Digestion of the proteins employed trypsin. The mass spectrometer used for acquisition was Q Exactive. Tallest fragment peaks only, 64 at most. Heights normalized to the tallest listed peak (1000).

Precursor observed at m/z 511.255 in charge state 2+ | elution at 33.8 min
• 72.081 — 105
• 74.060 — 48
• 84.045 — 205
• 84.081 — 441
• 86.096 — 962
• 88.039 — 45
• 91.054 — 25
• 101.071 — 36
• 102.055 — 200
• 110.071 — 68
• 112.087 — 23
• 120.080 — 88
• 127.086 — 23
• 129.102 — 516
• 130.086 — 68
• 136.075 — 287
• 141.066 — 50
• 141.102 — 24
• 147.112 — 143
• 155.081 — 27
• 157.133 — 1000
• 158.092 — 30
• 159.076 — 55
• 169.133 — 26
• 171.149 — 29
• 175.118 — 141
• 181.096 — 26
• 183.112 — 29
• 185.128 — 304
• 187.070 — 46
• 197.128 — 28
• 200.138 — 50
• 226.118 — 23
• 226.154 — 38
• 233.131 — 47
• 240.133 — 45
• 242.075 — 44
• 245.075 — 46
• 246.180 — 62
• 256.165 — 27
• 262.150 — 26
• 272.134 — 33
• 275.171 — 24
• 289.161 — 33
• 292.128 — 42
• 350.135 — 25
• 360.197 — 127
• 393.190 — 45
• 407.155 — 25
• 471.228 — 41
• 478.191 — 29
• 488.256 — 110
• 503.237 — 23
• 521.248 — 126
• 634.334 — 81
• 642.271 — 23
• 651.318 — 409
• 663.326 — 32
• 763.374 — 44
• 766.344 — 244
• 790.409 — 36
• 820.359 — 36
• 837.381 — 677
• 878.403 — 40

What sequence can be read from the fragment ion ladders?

The precursor ion (m/z 511.255, charge 2+) has a neutral mass of 1020.495 Da.

Take water plus a proton (19.018) as the start and read the y series from the C-terminus:
y1 175.118: +156.100 = R
y2 289.161: +114.043 = N
y3 360.197: +71.036 = A
y4 488.256: +128.059 = Q
y5 651.318: +163.062 = Y
y6 766.344: +115.026 = D
y7 837.381: +71.037 = A
Delta mass, final y ion to intact peptide (MH+): 184.12 = perhaps A + L/I (order unknown)

Reading from the N-terminal end, the b series starts at a proton (1.007):
b2 185.128: +184.121 = perhaps A + L/I (order unknown)
b3 256.165: +71.037 = A

Reading, N- to C-terminus: {184.121}ADYQANR (unresolved stretches are given as masses).

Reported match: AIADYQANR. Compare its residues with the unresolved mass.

Gap 184.121 -> AI (184.121)
Total: 1020.499 Da calculated, 1020.495 Da from the precursor.

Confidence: very high
Matched peaks: 84.045: imm Q-17, 86.096: imm L/I, 88.039: imm D, 101.071: imm Q, 112.087: imm R-17, 136.075: imm Y, 157.133: a2, 158.092: y1-17, 159.076: internal-AD-28, 175.118: y1, 185.128: b2, 187.070: internal-AD, 256.165: b3, 272.134: y2-17, 289.161: y2, 292.128: internal-YQ, 350.135: internal-ADY, 360.197: y3, 407.155: internal-DYQ, 471.228: y4-17, 478.191: internal-ADYQ, 488.256: y4, 651.318: y5, 766.344: y6, 820.359: y7-17, 837.381: y7